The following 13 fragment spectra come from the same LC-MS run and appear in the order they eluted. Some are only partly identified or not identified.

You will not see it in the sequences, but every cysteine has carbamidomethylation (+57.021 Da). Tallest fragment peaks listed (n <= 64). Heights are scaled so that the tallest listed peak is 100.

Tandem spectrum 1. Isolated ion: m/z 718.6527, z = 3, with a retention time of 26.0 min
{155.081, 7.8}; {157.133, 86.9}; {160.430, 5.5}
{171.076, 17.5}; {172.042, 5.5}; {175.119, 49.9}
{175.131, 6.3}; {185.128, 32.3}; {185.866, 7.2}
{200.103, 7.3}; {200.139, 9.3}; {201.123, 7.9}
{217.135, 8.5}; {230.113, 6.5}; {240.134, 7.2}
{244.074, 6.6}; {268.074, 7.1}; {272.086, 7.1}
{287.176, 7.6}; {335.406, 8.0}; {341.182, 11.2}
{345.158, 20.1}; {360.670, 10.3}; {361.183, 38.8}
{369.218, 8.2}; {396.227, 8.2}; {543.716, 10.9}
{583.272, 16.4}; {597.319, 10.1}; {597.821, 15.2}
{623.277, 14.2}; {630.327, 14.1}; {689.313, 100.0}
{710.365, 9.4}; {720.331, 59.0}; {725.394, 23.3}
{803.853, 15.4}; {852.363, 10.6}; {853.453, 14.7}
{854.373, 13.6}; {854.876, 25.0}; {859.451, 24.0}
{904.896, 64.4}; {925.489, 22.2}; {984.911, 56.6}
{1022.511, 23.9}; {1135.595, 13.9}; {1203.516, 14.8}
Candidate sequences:
* ALCTTNDPDRASMPFDADR with an M+1 precursor (99%)
Calculated monoisotopic mass: 2151.9314 Da | Protein's organism: Pseudoramibacter alactolyticus | Precursor neutral mass: 2152.936 Da (M+1 peak)
Assignments: 157.133: a(2), 175.119: y(1), 185.128: b(2), 345.158: b(3), 360.670: y(6)^2, 361.183: y(3), 583.272: y(10)^2, 623.277: y(5), 689.313: y(12)^2, 720.331: y(6), 803.853: y(14)^2, 854.373: y(15)^2, 854.876: y(15)^2 13C, 904.896: y(16)^2, 984.911: y(17)^2

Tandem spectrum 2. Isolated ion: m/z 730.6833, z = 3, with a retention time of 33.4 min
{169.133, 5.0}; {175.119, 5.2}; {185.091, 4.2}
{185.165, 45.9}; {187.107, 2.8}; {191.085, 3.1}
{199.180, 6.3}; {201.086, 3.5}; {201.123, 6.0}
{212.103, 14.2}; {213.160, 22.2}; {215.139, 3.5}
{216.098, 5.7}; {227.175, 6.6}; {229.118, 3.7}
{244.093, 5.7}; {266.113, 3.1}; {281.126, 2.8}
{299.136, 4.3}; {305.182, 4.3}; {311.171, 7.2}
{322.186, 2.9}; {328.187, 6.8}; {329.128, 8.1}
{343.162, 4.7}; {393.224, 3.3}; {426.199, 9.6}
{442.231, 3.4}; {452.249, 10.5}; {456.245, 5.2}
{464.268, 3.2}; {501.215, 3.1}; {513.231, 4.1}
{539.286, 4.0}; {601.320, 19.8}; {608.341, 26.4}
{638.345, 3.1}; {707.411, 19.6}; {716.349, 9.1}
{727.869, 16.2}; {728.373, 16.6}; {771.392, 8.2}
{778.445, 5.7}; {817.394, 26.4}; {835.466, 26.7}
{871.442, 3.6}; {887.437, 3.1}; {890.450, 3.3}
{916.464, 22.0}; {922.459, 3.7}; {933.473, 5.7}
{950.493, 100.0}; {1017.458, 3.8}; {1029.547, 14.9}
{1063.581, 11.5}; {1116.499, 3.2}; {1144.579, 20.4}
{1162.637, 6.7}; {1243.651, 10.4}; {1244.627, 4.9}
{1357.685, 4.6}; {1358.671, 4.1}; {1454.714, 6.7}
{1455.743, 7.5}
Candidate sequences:
* MSQTAESPNVDLVTDHAAFR with an M+1 precursor (99%)
Calculated monoisotopic mass: 2188.0219 Da | Protein's organism: Pseudoramibacter alactolyticus | Precursor neutral mass: 2189.028 Da (M+1 peak)
Assignments: 175.119: y(1), 191.085: a(2), 281.126: internal-SPN-18, 299.136: internal-SPN, 311.171: internal-PNV, 322.186: y(2), 328.187: internal-VDL, 329.128: b(3)-18, 393.224: y(3), 426.199: internal-PNVD, 442.231: internal-NVDL, 464.268: y(4), 501.215: b(5)-18, 539.286: internal-PNVDL, 601.320: y(5), 716.349: y(6), 727.869: y(13)^2, 728.373: y(13)^2 13C, 771.392: y(14)^2, 817.394: y(7), 871.442: y(16)^2, 916.464: y(8), 1029.547: y(9), 1144.579: y(10), 1243.651: y(11), 1357.685: y(12), 1454.714: y(13)

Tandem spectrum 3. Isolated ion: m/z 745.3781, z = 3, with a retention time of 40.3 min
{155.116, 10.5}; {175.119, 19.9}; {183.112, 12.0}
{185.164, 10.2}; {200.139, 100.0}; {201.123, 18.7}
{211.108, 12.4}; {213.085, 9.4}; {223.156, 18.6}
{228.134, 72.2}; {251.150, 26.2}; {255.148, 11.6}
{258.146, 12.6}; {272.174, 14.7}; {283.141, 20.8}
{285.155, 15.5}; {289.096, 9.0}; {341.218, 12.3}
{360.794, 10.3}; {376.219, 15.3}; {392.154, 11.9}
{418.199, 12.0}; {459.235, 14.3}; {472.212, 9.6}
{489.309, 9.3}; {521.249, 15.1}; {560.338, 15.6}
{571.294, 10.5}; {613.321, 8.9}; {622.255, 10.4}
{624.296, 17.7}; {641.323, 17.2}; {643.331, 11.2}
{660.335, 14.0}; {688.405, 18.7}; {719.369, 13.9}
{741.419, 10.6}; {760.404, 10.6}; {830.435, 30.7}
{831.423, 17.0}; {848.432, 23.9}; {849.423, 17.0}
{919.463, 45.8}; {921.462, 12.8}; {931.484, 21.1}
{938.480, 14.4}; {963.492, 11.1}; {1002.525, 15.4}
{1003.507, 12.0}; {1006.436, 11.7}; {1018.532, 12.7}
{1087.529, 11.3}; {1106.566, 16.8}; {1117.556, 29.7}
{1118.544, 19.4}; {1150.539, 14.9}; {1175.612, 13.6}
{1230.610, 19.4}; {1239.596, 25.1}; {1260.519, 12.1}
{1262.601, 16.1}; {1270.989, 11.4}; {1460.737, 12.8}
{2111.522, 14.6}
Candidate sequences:
* NLGAADVPGQGFSVACGAALTQK with an M+2 precursor (99%)
Calculated monoisotopic mass: 2231.1005 Da | Protein's organism: Pseudoramibacter alactolyticus | Precursor neutral mass: 2233.112 Da (M+2 peak)
Assignments: 200.139: a(2), 211.108: b(2)-17, 228.134: b(2), 258.146: y(2)-17, 283.141: internal-PGQ, 285.155: b(3), 289.096: internal-ACG, 376.219: y(3), 560.338: y(5), 624.296: b(7)-17, 641.323: b(7), 848.432: y(8), 919.463: y(9), 1018.532: y(10)

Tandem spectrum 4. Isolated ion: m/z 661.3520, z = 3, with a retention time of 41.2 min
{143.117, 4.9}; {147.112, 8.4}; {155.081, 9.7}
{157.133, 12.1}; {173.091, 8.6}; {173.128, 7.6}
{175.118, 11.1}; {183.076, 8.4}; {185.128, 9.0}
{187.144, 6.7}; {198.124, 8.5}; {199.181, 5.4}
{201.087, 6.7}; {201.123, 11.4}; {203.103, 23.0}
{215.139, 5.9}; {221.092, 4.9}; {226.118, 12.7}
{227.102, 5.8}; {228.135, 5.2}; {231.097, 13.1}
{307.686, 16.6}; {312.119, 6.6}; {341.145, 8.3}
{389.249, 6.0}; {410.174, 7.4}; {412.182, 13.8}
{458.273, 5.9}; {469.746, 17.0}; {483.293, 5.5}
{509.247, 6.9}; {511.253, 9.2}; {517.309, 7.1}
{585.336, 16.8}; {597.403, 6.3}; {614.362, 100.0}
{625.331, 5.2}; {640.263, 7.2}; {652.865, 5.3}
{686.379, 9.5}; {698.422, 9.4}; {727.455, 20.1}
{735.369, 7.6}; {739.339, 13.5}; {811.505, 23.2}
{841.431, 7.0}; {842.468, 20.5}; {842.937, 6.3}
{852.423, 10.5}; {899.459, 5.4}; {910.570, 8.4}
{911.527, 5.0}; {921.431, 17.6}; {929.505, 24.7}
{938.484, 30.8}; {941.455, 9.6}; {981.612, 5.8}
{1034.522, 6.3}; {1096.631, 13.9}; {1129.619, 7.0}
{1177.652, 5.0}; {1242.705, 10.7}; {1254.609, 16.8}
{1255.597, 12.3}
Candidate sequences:
* TESANHVISLSDLPQTLR with an M+1 precursor (99%)
Calculated monoisotopic mass: 1980.0276 Da | Protein's organism: Pseudoramibacter alactolyticus | Precursor neutral mass: 1981.034 Da (M+1 peak)
Assignments: 173.128: internal-IS-28, 175.118: y(1), 187.144: internal-TL-28, 198.124: internal-PQ-28, 201.123: internal-IS, 203.103: a(2), 215.139: internal-TL, 226.118: internal-PQ, 231.097: b(2), 307.686: y(5)^2, 312.119: b(6)-17^2, 389.249: y(3), 517.309: y(4), 614.362: y(5), 640.263: b(6), 727.455: y(6), 739.339: b(7), 842.468: y(7), 852.423: b(8), 921.431: b(9)-18, 929.505: y(8), 1034.522: b(10)-18, 1129.619: y(10), 1242.705: y(11), 1254.609: b(12)

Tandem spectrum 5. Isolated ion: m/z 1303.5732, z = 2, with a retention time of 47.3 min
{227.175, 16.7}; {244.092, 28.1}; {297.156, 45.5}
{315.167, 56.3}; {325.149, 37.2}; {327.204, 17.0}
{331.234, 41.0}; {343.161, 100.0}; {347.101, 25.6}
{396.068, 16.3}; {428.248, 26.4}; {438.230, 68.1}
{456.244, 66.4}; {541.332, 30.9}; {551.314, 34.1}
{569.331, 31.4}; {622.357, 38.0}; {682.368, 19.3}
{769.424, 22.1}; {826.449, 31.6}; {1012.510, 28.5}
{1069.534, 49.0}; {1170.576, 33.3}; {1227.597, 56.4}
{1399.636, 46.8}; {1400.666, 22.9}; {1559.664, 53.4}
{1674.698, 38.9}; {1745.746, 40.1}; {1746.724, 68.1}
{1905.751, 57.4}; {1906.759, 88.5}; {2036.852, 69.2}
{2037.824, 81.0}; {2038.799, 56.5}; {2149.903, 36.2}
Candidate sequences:
* EGGVIIMCADCGDGTGGEGFYQALK with an M+1 precursor (99%)
Calculated monoisotopic mass: 2604.1295 Da | Protein's organism: Pseudoramibacter alactolyticus | Precursor neutral mass: 2605.132 Da (M+1 peak)
Assignments: 227.175: internal-II, 244.092: b(3), 315.167: a(4), 325.149: b(4)-18, 327.204: internal-GGVI, 331.234: y(3), 343.161: b(4), 347.101: internal-CAD, 428.248: a(5), 438.230: b(5)-18, 456.244: b(5), 541.332: a(6), 551.314: b(6)-18, 569.331: b(6), 622.357: y(5), 682.368: b(7)-18, 769.424: y(6), 826.449: y(7), 1012.510: y(9), 1069.534: y(10), 1170.576: y(11), 1227.597: y(12), 1399.636: y(14), 1559.664: y(15), 1674.698: y(16), 1745.746: y(17), 1905.751: y(18), 1906.759: y(18) 13C, 2149.903: y(20)

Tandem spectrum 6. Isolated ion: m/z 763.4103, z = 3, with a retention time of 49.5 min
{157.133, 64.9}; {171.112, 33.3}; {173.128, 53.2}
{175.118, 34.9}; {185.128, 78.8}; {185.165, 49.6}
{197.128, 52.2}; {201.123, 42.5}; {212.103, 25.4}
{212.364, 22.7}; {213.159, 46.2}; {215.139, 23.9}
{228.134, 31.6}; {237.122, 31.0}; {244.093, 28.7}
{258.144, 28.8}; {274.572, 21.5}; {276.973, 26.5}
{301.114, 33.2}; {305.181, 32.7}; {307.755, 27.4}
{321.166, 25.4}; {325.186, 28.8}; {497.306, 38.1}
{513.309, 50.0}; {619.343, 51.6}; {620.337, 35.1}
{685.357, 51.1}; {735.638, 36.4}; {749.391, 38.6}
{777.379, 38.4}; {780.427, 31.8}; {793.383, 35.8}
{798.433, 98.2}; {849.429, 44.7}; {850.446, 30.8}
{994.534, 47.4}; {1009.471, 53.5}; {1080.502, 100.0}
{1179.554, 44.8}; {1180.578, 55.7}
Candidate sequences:
* IVQTAGDIPVIVACTETAAASAK with an M+2 precursor (90%)
Calculated monoisotopic mass: 2285.1937 Da | Protein's organism: Pseudoramibacter alactolyticus | Precursor neutral mass: 2287.209 Da (M+2 peak)
Assignments: 171.112: internal-VA, 185.165: a(2), 197.128: internal-PV, 201.123: y(2)-17, 213.159: b(2), 228.134: internal-VQ, 244.093: internal-AGD, 305.181: y(3), 513.309: b(5), 619.343: y(7), 685.357: b(7), 780.427: b(8)-18, 798.433: b(8), 849.429: y(9), 850.446: y(17)-17^2, 1009.471: y(10), 1080.502: y(11), 1179.554: y(12)

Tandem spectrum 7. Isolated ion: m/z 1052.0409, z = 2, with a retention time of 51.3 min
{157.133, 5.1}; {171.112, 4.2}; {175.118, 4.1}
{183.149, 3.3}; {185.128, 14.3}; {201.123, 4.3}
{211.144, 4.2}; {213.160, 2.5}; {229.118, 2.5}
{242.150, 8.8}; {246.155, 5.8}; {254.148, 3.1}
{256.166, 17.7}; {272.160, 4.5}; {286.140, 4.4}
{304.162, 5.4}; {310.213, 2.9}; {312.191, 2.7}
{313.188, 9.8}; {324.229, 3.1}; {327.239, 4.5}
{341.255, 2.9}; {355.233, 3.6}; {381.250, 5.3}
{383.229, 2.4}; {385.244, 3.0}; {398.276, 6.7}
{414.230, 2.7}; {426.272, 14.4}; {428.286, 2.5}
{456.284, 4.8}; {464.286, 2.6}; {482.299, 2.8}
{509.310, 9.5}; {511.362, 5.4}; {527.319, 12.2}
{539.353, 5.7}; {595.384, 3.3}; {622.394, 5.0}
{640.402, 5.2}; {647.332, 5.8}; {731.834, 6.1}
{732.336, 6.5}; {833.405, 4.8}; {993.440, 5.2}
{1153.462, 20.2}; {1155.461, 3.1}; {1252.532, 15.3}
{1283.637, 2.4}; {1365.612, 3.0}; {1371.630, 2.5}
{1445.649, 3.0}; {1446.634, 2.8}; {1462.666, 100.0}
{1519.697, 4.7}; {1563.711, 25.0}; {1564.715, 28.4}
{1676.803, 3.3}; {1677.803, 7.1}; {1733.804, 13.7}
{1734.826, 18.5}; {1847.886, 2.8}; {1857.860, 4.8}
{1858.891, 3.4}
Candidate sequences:
* ALALGLTPIVCCGETLEER with an M+1 precursor (99%)
Calculated monoisotopic mass: 2101.0548 Da | Protein's organism: Pseudoramibacter alactolyticus | Precursor neutral mass: 2102.067 Da (M+1 peak)
Assignments: 157.133: a(2), 171.112: internal-LG, 175.118: y(1), 183.149: internal-PI-28, 185.128: b(2), 211.144: internal-PI, 213.160: internal-IV, 242.150: internal-ALG, 254.148: internal-GLT-18, 256.166: b(3), 272.160: internal-GLT, 304.162: y(2), 310.213: internal-PIV, 312.191: internal-LTP, 355.233: internal-LALG, 385.244: internal-LGLT, 398.276: a(5), 426.272: b(5), 511.362: a(6), 539.353: b(6), 622.394: b(7)-18, 640.402: b(7), 647.332: y(5), 731.834: y(12)^2, 732.336: y(12)^2 13C, 833.405: y(7), 993.440: y(8), 1153.462: y(9), 1252.532: y(10), 1365.612: y(11), 1445.649: y(12)-17, 1462.666: y(12), 1563.711: y(13), 1564.715: y(13) 13C, 1676.803: y(14), 1677.803: y(14) 13C, 1733.804: y(15)

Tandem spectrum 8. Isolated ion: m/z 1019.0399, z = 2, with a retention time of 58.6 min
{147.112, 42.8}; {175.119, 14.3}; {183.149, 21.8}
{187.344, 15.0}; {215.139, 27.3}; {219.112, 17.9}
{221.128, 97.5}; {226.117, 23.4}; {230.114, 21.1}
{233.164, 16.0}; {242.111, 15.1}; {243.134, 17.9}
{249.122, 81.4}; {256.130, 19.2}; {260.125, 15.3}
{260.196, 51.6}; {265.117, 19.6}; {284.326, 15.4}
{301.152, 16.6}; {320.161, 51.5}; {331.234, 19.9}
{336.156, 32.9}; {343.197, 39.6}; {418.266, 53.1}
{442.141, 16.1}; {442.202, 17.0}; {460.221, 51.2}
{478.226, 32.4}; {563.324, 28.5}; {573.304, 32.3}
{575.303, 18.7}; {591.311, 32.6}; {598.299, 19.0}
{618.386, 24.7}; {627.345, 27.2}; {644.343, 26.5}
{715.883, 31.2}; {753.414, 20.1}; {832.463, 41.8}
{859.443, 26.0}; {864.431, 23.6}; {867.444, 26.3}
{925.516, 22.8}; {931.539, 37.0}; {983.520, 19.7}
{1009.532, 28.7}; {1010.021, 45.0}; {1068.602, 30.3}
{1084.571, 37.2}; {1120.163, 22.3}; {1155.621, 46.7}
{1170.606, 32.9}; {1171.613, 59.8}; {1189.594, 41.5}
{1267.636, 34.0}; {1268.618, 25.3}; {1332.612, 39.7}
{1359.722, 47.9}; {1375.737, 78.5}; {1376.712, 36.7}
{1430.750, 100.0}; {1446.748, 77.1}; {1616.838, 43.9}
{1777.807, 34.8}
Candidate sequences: unknown
Precursor neutral mass: 2036.065 Da

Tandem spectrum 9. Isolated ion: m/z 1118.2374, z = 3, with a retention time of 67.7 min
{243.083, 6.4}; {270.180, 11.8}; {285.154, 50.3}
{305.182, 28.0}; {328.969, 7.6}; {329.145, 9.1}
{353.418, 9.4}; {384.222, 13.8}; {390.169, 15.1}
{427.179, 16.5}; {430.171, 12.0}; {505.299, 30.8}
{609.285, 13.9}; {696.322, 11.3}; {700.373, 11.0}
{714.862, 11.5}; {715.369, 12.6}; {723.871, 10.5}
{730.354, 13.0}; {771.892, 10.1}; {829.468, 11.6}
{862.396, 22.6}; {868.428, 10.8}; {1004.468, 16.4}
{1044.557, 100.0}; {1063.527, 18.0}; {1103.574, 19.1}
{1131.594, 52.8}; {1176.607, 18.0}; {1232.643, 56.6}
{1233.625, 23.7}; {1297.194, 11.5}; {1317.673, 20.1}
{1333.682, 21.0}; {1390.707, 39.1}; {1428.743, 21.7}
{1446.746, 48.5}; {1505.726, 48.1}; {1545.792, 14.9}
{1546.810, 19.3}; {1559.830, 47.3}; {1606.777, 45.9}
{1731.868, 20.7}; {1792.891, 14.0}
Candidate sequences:
* VGQVTDFDKLTLEIWTDGTTSPEEALSLSAK with an M+1 precursor (99%)
Calculated monoisotopic mass: 3350.6769 Da | Protein's organism: Pseudoramibacter alactolyticus | Precursor neutral mass: 3351.690 Da (M+1 peak)
Assignments: 285.154: b(3), 305.182: y(3), 384.222: b(4), 427.179: internal-PEEA, 505.299: y(5), 715.369: b(13)-17^2, 723.871: b(13)^2, 862.396: b(8), 1044.557: y(10), 1103.574: b(10), 1131.594: y(11), 1232.643: y(12), 1333.682: y(13), 1390.707: y(14), 1428.743: b(13)-18, 1446.746: b(13), 1505.726: y(15), 1559.830: b(14), 1606.777: y(16)

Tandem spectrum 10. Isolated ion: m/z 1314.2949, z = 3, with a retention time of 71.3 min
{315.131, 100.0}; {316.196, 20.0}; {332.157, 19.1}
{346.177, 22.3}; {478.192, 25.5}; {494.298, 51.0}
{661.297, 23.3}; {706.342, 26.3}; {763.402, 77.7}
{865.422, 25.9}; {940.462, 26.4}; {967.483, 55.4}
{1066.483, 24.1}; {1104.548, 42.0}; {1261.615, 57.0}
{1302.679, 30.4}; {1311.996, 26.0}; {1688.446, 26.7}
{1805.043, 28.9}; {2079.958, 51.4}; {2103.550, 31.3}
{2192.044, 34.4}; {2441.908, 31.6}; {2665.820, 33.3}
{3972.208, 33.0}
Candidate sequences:
* DAGAYPTFLGYGGFPYAICASVNDEVVHGFPGDYALK with an M+2 precursor (60%)
* none of these (40%)
Precursor neutral mass: 3939.863 Da (M+2 peak)
Assignments: 315.131: b(4), 346.177: internal-PTF, 478.192: b(5), 494.298: y(4), 763.402: y(7), 967.483: y(9), 1104.548: y(10), 1261.615: y(23)^2, 1302.679: y(12)

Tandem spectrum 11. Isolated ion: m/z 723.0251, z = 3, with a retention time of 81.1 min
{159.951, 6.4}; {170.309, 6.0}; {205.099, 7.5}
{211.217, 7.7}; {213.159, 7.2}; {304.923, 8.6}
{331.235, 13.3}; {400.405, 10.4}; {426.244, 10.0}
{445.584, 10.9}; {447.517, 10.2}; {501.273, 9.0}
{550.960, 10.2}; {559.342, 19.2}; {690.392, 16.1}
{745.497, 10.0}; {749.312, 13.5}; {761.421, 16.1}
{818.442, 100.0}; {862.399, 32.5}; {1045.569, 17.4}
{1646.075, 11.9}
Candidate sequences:
* ASFGEEQLMQNIGAMLDALK with an M+1 precursor (90%)
Calculated monoisotopic mass: 2165.0497 Da | Protein's organism: Pseudoramibacter alactolyticus | Precursor neutral mass: 2166.053 Da (M+1 peak)
Assignments: 205.099: internal-FG, 331.235: y(3), 559.342: y(5), 690.392: y(6), 749.312: b(7), 761.421: y(7), 818.442: y(8), 862.399: b(8), 1045.569: y(10)

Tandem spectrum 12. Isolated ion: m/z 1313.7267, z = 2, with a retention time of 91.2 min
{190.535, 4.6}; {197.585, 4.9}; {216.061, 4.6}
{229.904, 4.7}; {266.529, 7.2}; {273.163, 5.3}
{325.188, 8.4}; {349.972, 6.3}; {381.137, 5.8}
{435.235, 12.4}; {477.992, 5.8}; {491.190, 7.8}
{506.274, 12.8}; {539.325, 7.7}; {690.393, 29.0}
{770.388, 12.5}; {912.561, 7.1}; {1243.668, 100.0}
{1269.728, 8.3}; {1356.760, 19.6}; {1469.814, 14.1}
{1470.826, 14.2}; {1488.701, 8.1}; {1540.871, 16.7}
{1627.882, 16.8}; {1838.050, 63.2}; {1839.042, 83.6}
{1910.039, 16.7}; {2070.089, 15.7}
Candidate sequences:
* ALLTGTCAPLSALIPEVIDALAPYR with an M+1 precursor (90%)
Calculated monoisotopic mass: 2624.4248 Da | Protein's organism: Pseudoramibacter alactolyticus | Precursor neutral mass: 2625.439 Da (M+1 peak)
Assignments: 435.235: y(3), 506.274: y(4), 539.325: b(6)-18, 690.393: y(6), 770.388: b(8)-18, 1243.668: y(11), 1356.760: y(12), 1469.814: y(13), 1470.826: y(13) 13C, 1540.871: y(14), 1627.882: y(15), 1838.050: y(17), 1839.042: y(17) 13C

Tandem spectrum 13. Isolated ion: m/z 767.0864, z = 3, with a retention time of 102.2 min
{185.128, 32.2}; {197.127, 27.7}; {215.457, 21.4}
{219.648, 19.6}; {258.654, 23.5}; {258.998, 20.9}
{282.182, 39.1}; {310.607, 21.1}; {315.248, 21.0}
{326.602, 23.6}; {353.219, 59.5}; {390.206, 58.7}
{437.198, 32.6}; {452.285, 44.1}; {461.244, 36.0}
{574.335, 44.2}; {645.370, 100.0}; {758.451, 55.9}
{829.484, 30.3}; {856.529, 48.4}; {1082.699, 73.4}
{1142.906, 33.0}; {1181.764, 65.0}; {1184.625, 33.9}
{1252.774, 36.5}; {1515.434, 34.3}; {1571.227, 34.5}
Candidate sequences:
* ALAPDMTIEELLTAALALAASGR with an M+1 precursor (90%)
Calculated monoisotopic mass: 2297.2301 Da | Protein's organism: Pseudoramibacter alactolyticus | Precursor neutral mass: 2298.237 Da (M+1 peak)
Assignments: 185.128: b(2), 282.182: internal-LAP, 353.219: b(4), 390.206: y(4), 461.244: y(5), 574.335: y(6), 645.370: y(7), 758.451: y(8), 829.484: y(9)

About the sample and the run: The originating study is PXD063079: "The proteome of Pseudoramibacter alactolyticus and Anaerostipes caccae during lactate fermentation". Species in the dataset: Anaerostipes caccae and Pseudoramibacter alactolyticus. The sample: material: cells; time: mid-exponential phase. Digestion was done with trypsin. Instrument used: Q Exactive. Fragmentation used: HCD.